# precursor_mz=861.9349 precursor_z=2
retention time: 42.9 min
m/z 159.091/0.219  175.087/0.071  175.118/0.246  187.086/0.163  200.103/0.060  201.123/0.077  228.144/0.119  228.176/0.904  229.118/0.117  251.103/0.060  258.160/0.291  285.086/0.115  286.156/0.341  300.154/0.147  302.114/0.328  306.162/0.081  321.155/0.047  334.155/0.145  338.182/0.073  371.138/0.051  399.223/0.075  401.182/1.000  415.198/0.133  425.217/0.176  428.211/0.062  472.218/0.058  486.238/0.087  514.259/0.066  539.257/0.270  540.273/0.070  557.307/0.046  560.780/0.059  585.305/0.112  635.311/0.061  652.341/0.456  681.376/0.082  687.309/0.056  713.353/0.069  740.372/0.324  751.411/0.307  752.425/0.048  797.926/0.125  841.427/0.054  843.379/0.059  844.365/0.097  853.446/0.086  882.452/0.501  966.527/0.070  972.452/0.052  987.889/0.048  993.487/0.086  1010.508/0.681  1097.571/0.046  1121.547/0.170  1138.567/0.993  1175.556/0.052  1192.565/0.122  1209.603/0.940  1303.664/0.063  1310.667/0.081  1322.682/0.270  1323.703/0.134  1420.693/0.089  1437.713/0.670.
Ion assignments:
b3 401.182
y9 1138.567
y10 1209.603
y8 1010.508
y12 1437.713
y7 882.452
y5 652.341
b2 286.156
int. WD 302.114
y6 751.411
a2 258.160
y4 539.257
y11 1322.682
y1 175.118
imm W 159.091
y3 425.217
y9-NH3 1121.547
int. DLA 300.154
int. WDL 415.198
y10-NH3 1192.565
int. DL 229.118
b5 585.305
y12-NH3 1420.693
y8-NH3 993.487
int. DL-CO 201.123
y2 338.182
b6 713.353
b4 514.259
int. DLAQ 428.211
y5-NH3 635.311
int. SY 251.103
int. AQ 200.103
y9-H2O(2+) 560.780
b7 841.427
b8 972.452
y2-NH3 321.155
a5 557.307
Ranking: {"VWDLAQQMVLNSYR": "confident, 99%"}
Modified residues: none
Theoretical neutral mass: 1721.8559 Da
Precursor mass error: -0.4 ppm
Share of listed intensity explained: 74%
Measured neutral mass: 1721.855 Da
Order not shown by the fragments: V1-W2

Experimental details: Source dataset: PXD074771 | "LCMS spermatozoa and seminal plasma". The specimen is from Equus caballus. Experimental condition: material: spermatozoa (semen pellet). Digest: trypsin. Note that the data were acquired on Q Exactive HF with HCD fragmentation.